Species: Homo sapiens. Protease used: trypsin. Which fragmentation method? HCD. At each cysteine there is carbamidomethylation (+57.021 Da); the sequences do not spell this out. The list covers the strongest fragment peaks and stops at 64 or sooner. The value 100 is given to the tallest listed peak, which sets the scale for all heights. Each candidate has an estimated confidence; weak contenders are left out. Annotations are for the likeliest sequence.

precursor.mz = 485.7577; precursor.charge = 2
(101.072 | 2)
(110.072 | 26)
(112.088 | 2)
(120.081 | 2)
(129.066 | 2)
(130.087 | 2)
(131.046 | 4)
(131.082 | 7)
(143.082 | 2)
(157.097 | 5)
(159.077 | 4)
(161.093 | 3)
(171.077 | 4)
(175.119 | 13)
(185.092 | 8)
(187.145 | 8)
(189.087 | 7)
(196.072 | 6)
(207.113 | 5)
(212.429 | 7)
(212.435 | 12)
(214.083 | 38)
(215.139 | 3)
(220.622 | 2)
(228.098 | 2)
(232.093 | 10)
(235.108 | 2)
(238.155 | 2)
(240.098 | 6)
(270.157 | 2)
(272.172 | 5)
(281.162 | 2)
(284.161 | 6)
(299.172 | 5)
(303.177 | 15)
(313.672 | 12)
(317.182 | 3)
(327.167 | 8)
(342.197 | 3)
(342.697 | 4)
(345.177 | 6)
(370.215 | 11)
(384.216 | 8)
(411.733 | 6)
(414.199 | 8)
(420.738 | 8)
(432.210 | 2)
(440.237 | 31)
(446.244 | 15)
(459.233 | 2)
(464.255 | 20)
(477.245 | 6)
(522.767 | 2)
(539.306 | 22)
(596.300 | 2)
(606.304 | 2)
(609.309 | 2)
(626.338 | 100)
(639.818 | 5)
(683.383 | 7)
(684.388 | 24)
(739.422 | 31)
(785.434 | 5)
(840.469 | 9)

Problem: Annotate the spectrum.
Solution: 175.119 [y1], 303.177 [y2], 440.237 [y3], 539.306 [y4], 270.157 [y4 2+], 626.338 [y5], 313.672 [y5 2+], 739.422 [y6], 370.215 [y6 2+], 840.469 [y7], 420.738 [y7 2+], 131.046 [b1], 232.093 [b2], 345.177 [b3], 432.210 [b4], 609.309 [y5-NH3], 411.733 [y7-H2O 2+], 214.083 [b2-H2O], 327.167 [b3-H2O], 414.199 [b4-H2O], 317.182 [a3], 477.245 [precursor-NH3 2+], 187.145 [int. TL-CO], 215.139 [int. TL], 101.072 [imm(Q)], 110.072 [imm(H)], 112.088 [imm(R-NH3)]

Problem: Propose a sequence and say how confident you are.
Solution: (carb)-STLSVHQR
Est. probability: 0.99

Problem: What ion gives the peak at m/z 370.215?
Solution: The ion y6 2+ accounts for m/z 370.215: the last 6 residues (LSVHQR), charge 2+.

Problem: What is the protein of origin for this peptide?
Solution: Zinc finger protein 41 (ZNF41, P51814), residues 634 to 641.

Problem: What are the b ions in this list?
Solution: b1, b2, b3 and b4.